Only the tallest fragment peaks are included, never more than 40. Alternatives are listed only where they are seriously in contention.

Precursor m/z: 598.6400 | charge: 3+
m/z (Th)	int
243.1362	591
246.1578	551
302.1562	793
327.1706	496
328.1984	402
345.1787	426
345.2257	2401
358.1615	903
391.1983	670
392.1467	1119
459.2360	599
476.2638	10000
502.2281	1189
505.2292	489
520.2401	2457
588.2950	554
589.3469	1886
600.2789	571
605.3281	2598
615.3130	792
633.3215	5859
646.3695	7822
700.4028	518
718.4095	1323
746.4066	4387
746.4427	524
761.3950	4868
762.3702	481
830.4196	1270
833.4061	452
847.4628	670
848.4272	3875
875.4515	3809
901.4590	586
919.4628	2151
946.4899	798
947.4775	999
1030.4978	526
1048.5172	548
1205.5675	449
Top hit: KFDEILEASDGIMVAR (secure, 99%)
Molecular formula: C78H128N20O26S | Calculated monoisotopic mass: 1792.9029 Da | Intensity explained: 91% | Precursor neutral mass: 1792.898 Da | Order not shown by the fragments: F2-D3, A15-R16
Explained peaks: {"246.16": "y2", "328.20": "y3-NH3", "345.23": "y3", "358.16": "int. DEI", "391.20": "b3", "392.15": "int. FDE", "459.24": "y4-NH3", "476.26": "y4", "502.23": "b4-H2O", "505.23": "int. FDEI", "520.24": "b4", "589.35": "y5", "605.33": "a5", "615.31": "b5-H2O", "633.32": "b5", "646.37": "y6", "718.41": "a6", "746.41": "b6", "761.40": "y7", "830.42": "y8-H2O", "833.41": "y15^2", "848.43": "y8", "875.45": "b7", "901.46": "y9-H2O", "919.46": "y9", "946.49": "b8", "1030.50": "y10-H2O", "1048.52": "y10", "1205.57": "b11"}

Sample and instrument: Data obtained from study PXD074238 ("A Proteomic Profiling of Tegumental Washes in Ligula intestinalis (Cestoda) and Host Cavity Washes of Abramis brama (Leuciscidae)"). Experimental condition: extract: PBS wash with protease inhibitors. The peptides come from proteins digested with trypsin. The mass spectrometer was timsTOF Pro.